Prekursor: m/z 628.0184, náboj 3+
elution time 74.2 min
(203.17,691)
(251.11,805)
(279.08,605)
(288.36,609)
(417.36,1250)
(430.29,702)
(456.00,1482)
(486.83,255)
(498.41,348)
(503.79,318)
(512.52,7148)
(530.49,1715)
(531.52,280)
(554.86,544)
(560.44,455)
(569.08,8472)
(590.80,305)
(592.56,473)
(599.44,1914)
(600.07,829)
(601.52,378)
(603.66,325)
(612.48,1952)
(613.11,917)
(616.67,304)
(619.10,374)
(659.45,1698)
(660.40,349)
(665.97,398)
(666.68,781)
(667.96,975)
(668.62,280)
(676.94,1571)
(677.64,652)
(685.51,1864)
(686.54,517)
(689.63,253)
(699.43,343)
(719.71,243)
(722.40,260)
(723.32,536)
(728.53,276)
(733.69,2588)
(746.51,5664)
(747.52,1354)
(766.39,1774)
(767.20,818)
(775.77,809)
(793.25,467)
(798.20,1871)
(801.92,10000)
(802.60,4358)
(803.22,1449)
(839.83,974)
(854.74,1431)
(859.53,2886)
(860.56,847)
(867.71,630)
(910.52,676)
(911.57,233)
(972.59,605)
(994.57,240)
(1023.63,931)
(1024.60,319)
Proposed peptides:
1. GFQRPVPQIISELELR | 0.90
Elemental formula: C85H140N24O24; Theoretical neutral mass: 1881.0472 Da; Mass error: -7.4 ppm; Cleavages seen: 11 of 15; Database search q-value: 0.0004; Residues the ladder does not order: G1-F2, R4-V6, P7-Q8
What each peak is: 288.36 -> y_2; 417.36 -> y_3; 430.29 -> y_7++; 456.00 -> b_8++; 486.83 -> y_8++; 512.52 -> b_9++; 530.49 -> y_4; 531.52 -> y_4 M+1; 569.08 -> b_10++; 599.44 -> y_10++; 612.48 -> b_11++; 659.45 -> y_5; 660.40 -> y_5 M+1; 667.96 -> b_12-H2O++; 676.94 -> b_12++; 685.51 -> b_6; 686.54 -> b_6 M+1; 728.53 -> y_6-H2O; 733.69 -> b_13++; 746.51 -> y_6; 747.52 -> y_6 M+1; 775.77 -> y_13++; 798.20 -> b_14++; 839.83 -> y_14++; 854.74 -> b_15++; 859.53 -> y_7; 860.56 -> y_7 M+1; 910.52 -> b_8; 911.57 -> b_8 M+1; 972.59 -> y_8; 1023.63 -> b_9; 1024.60 -> b_9 M+1

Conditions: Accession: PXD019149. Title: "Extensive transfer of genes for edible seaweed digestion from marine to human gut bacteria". Source species: Bacteroides thetaiotaomicron. Sample conditions: strain: 3731. Protease for the digest: trypsin. Note that the data were acquired on LTQ Orbitrap Classic with CID fragmentation. Fragment tolerance: 0.5 m/z.